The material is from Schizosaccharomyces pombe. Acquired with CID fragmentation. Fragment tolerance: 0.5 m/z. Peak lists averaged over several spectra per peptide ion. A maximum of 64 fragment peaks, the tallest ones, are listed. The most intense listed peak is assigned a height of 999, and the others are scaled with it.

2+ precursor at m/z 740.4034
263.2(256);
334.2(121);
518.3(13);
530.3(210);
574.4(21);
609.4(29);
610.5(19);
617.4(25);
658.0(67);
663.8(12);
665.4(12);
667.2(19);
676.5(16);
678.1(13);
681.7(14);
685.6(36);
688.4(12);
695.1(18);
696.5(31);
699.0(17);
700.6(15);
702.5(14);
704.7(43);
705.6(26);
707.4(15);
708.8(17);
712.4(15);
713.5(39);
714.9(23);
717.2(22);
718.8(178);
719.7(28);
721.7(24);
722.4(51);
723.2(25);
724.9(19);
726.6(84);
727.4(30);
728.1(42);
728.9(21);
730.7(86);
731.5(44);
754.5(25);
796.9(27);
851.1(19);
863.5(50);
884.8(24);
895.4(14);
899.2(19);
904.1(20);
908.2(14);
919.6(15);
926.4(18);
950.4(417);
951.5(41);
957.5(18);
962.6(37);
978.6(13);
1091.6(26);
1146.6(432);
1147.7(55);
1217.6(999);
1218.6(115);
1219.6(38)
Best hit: FLGAEVHPVPVAPF
Probability correct: 99%
Modified residues: none
Elemental formula: C73H106N16O17
Intensity explained: 69%
Protein: Cysteine synthase 1 (cys11, O59701)
Order not fixed by the main ion series: F1-A4, P8-V9, P10-V11, P13-F14
Peak labels:
263.2(256) y2;
334.2(121) y3;
518.3(13) ?;
530.3(210) y5;
574.4(21) ?;
609.4(29) ?;
610.5(19) ?;
617.4(25) b6;
658.0(67) ?;
663.8(12) ?;
665.4(12) ?;
667.2(19) ?;
676.5(16) ?;
678.1(13) ?;
681.7(14) ?;
685.6(36) ?;
688.4(12) ?;
695.1(18) ?;
696.5(31) ?;
699.0(17) ?;
700.6(15) ?;
702.5(14) ?;
704.7(43) ?;
705.6(26) ?;
707.4(15) ?;
708.8(17) ?;
712.4(15) ?;
713.5(39) ?;
714.9(23) ?;
717.2(22) ?;
718.8(178) ?;
719.7(28) ?;
721.7(24) ?;
722.4(51) ?;
723.2(25) ?;
724.9(19) ?;
726.6(84) y7;
727.4(30) y7+i;
728.1(42) ?;
728.9(21) ?;
730.7(86) ?;
731.5(44) ?;
754.5(25) b7;
796.9(27) ?;
851.1(19) ?;
863.5(50) y8;
884.8(24) ?;
895.4(14) ?;
899.2(19) ?;
904.1(20) ?;
908.2(14) ?;
919.6(15) ?;
926.4(18) ?;
950.4(417) b9;
951.5(41) b9+i;
957.5(18) ?;
962.6(37) y9;
978.6(13) ?;
1091.6(26) y10;
1146.6(432) b11;
1147.7(55) b11+i;
1217.6(999) b12;
1218.6(115) b12+i;
1219.6(38) ?